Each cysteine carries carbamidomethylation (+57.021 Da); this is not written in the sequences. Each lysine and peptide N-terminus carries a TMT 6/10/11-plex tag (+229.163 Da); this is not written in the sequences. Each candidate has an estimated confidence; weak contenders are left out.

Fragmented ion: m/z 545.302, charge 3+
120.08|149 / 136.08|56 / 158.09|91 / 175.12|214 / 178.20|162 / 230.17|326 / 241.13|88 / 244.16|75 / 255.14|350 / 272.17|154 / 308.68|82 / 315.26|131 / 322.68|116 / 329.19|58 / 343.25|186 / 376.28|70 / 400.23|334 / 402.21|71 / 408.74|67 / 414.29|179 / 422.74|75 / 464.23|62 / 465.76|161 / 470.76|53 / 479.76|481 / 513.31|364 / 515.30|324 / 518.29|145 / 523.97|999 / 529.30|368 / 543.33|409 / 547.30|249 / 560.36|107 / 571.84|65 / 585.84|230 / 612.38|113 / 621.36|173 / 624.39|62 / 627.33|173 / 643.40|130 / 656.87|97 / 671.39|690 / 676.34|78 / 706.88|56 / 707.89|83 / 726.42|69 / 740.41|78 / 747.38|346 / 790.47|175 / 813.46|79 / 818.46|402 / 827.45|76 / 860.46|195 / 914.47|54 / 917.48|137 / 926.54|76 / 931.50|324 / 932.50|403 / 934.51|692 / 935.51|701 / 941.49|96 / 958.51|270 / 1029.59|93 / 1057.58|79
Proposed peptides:
- REELSNVLAAM[Oxidation]R	high
Modified residues: oxidation on M11
Molecular formula: C65[13C]4H121N20[15N]O22S
Theoretical neutral mass: 1632.8820 Da
Bond coverage: 8 of 11
Taxon: Mus musculus
Peak identities:
158.09 → y1-17
175.12 → y1
230.17 → intact tag
322.68 → b3(2+)
329.19 → y3-64
400.23 → y4-64
422.74 → b5(2+)
464.23 → y4
470.76 → b6-18(2+)
479.76 → b6(2+)
513.31 → y5-64
523.97 → parent-64(3+)
529.30 → b7(2+)
585.84 → b8(2+)
612.38 → y6-64
621.36 → b9(2+)
627.33 → b3-17
656.87 → b10(2+)
726.42 → y7-64
740.41 → b4-17
813.46 → y8-64
827.45 → b5-17
926.54 → y9-64
941.49 → b6-17
958.51 → b6
1029.59 → a7
1057.58 → b7
Likely interfering peptide: LAEQFPR, charge 2, m/z 545.32; its peaks: y2 272.17, b2 414.29, b3 543.33, y4 547.30, b4 671.39, y5 676.34, y6 747.38, b5 818.46

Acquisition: Sample species: Mus musculus. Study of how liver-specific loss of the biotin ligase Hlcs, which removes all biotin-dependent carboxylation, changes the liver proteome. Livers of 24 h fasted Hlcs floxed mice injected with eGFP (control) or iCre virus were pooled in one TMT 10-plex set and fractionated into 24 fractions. The protein sample was treated with trypsin for digestion. Instrument: Orbitrap Fusion Lumos, HCD.